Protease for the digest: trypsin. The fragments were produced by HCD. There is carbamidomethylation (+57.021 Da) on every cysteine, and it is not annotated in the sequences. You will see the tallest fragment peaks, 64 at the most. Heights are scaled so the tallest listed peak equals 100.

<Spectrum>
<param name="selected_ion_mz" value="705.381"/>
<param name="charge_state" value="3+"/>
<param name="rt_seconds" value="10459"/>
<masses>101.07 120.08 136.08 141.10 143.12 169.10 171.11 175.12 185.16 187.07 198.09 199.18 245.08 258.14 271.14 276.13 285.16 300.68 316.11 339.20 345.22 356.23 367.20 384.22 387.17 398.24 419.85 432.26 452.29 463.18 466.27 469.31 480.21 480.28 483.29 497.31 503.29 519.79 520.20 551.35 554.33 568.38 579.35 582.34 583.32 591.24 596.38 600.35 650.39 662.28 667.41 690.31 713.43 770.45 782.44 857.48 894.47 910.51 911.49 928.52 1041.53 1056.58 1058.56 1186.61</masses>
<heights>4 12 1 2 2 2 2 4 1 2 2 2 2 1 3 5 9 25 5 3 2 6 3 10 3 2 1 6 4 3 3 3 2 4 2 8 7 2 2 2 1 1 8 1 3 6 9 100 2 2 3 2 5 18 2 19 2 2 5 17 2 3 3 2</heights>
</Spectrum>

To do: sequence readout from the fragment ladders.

Precursor m/z = 705.381, charge = 3+, neutral mass = 2113.121 Da.

Reading the y ions from the C-terminus, with water plus a proton (19.018) as the start:
y1 175.12: +156.10 = R
y3 345.22: +170.10 = a gap that could be A + V, or G + L/I
y4 432.26: +87.04 = S
y5 503.29: +71.03 = A
y6 600.35: +97.06 = P
y7 713.43: +113.08 = L/I
y8 770.45: +57.02 = G
y9 857.48: +87.03 = S
y10 928.52: +71.04 = A
y11 1056.58: +128.06 = Q
From the last y ion up to MH+: 1057.55 = an unread stretch

Reading from the N-terminal end, the b series starts at a proton (1.007):
b2 171.11: +170.10 = a gap that could be A + V, or G + L/I
b3 285.16: +114.05 = N
b4 384.22: +99.06 = V
b5 497.31: +113.09 = L/I
b6 596.38: +99.07 = V
b7 667.41: +71.03 = A
b8 782.44: +115.03 = D
b9 911.49: +129.05 = E
b10 1058.56: +147.07 = F
b11 1186.61: +128.05 = Q

Sequence with mass gaps: [170.10]NVLVADEFQASGLPAS[170.10]R. I and L are not distinguished.

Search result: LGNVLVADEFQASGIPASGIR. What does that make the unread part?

Gap 170.10 -> LG (170.106)
Gap 170.10 -> GI (170.106)
Total: 2113.117 Da calculated, 2113.121 Da from the precursor.

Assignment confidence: 0.99
Identified fragments:
101.07 → imm Q
120.08 → imm F
141.10 → internal PA-CO
143.12 → a2
169.10 → internal PA
171.11 → b2
175.12 → y1
187.07 → internal AD
245.08 → internal DE
258.14 → internal SGI
271.14 → internal GNV
276.13 → internal FQ
285.16 → b3
300.68 → y6++
316.11 → internal ADE
339.20 → internal GIPA
345.22 → y3
356.23 → a4
367.20 → b4-NH3
384.22 → b4
432.26 → y4
463.18 → internal ADEF
469.31 → a5
480.28 → b5-NH3
497.31 → b5
503.29 → y5
519.79 → y11-H2O++
520.20 → internal DEFQ
568.38 → a6
579.35 → b6-NH3
582.34 → y6-H2O
583.32 → y6-NH3
596.38 → b6
600.35 → y6
650.39 → b7-NH3
667.41 → b7
713.43 → y7
770.45 → y8
782.44 → b8
857.48 → y9
910.51 → y10-H2O
911.49 → b9
928.52 → y10
1041.53 → b10-NH3
1056.58 → y11
1058.56 → b10
1186.61 → b11